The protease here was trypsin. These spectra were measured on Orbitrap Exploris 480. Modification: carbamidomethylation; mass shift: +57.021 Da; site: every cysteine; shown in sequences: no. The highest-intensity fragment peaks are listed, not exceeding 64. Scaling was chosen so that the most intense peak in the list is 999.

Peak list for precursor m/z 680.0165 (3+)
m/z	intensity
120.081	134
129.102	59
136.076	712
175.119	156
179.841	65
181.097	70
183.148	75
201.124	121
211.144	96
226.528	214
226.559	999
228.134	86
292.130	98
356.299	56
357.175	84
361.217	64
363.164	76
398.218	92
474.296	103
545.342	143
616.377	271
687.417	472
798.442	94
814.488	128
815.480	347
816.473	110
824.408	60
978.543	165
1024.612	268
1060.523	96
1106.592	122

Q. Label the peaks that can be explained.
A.
immonium Y 136.076
y1+ 175.119
int LS 201.124
int NL 228.134
int YQ 292.130
y3+ 361.217
b3+ 363.164
y4+ 474.296
y5+ 545.342
y6+ 616.377
y7+ 687.417
y8-NH3+ 798.442
y8+ 815.480
y9+ 978.543
b10+ 1060.523
y11+ 1106.592

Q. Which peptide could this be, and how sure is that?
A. QAYNLDNLGAYQAAALSVR, confident

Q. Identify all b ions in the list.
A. b3 and b10.

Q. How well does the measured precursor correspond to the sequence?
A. A theoretical m/z of 680.0166 puts the error at -0.1 ppm.

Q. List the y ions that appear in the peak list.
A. y1, y3, y4, y5, y6, y7, y8, y9 and y11.